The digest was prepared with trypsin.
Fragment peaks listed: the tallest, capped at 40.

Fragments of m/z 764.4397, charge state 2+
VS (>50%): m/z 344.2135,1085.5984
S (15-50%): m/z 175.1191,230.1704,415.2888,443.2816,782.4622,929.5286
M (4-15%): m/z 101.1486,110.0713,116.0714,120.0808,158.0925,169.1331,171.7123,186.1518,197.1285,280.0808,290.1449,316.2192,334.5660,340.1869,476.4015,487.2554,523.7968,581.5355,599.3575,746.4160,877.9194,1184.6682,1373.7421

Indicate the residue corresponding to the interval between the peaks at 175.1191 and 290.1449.
A residue mass of 115.0269, that of aspartate (D), matches the observed gap of 115.0258.

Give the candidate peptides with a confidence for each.
[TMT6plex]-NVPIEFPVIDR
ID confidence: almost certain, 99%

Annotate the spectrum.
ion	m/z
y1	175.1191
y2	290.1449
y5	599.3575
y6	746.4160
y9	1085.5984
y10	1184.6682
b1	344.2135
b2	443.2816
b5	782.4622
b6	929.5286
y1-17	158.0925
a1	316.2192
a2	415.2888
internal VP-28	169.1331
internal VP	197.1285
internal PIE	340.1869
internal PIEF	487.2554
imm. F	120.0808
tag ion	230.1704